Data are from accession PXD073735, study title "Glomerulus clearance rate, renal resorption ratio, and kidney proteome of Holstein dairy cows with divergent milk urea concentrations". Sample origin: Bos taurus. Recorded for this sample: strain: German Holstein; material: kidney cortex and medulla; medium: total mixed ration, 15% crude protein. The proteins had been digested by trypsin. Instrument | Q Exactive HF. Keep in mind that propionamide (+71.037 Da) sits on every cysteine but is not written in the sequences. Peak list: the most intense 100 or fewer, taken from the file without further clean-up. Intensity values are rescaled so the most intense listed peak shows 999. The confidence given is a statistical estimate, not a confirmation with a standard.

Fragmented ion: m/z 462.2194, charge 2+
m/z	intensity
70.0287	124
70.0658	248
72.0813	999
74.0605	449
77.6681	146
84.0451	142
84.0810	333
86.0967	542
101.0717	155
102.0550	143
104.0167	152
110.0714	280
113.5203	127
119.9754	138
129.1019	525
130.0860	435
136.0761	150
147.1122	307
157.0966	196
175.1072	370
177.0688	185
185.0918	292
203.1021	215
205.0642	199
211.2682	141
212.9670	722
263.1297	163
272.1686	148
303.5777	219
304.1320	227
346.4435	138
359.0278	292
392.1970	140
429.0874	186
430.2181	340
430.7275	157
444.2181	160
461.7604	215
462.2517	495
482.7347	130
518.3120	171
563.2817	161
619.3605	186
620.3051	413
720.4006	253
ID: M(ox)GVVECAK
Confidence: strong, 95%
Mass error: -1.1 ppm | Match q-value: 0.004 | Protein: Proliferation-associated protein 2G4 (PA2G4, Q3ZBH5) | Residues: 291-298 | Precursor neutral mass: 922.424 Da | Residues the ladder does not order: M1-G2, V4-E5, C6-A7
Explained peaks: Imm-V = 72.0813, y1-H2O = 129.1019, y1-NH3 = 130.0860, y5 = 620.3051, precursor-CH4SO++ = 430.2181, Imm-K-NH3 = 84.0810, y1 = 147.1122, b3 = 304.1320, b2 = 205.0642, a2 = 177.0688, Imm-E = 102.0550, Imm-E-H2O = 84.0451, y3 = 392.1970